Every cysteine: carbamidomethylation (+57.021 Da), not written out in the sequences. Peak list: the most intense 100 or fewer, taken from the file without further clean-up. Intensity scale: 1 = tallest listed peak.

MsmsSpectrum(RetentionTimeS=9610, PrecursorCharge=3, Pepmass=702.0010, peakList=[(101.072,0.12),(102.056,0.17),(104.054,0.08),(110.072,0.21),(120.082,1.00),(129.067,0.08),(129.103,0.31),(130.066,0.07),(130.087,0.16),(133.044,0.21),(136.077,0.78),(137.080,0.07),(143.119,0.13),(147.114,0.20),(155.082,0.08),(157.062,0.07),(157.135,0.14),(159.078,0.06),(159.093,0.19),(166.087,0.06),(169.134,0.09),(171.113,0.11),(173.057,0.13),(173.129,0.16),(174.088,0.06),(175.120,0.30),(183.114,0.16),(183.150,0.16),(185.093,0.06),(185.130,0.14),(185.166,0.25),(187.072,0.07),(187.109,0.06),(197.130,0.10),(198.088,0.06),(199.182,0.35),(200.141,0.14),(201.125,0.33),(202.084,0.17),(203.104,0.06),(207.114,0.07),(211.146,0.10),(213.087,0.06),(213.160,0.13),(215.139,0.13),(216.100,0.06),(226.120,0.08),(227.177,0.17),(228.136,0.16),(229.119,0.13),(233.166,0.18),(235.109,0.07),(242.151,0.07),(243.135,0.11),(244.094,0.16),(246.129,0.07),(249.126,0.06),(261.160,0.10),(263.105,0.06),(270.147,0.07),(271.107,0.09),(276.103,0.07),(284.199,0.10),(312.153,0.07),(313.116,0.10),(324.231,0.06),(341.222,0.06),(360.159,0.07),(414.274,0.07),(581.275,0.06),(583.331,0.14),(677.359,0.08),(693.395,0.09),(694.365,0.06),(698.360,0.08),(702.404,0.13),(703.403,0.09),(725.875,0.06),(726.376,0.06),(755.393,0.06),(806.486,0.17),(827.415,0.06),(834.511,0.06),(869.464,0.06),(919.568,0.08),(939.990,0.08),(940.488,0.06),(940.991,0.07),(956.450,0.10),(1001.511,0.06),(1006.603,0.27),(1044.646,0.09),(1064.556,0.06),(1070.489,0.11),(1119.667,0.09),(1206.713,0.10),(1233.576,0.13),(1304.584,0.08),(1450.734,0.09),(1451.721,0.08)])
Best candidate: DGACIGIIAYNEEDGTLHR [99%]
PTMs: only the fixed ones | Chemical formula: C88H138N26O32S | Error: +5.7 ppm | From protein: Succinate dehydrogenase [ubiquinone] flavoprotein subunit, mitochondrial (SDH12, Q5A1E8) | Measured neutral mass: 2102.981 Da
Fragment annotation: [(102.056, "imm E"), (110.072, "imm H"), (133.044, "imm C(cam)"), (136.077, "imm Y"), (137.080, "imm Y 13C"), (173.057, "b2"), (175.120, "y1"), (216.100, "a3"), (244.094, "b3"), (583.331, "y5"), (698.360, "y6"), (827.415, "y7"), (956.450, "y8"), (1070.489, "y9"), (1233.576, "y10"), (1304.584, "y11")]

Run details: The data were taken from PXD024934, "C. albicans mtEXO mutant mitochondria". Sample organism: Candida albicans. The sample: material: isolated mitochondria; extract: FASP trypsin digest. The proteins had been digested by trypsin. Recorded with HCD fragmentation (instrument: LTQ Orbitrap Elite).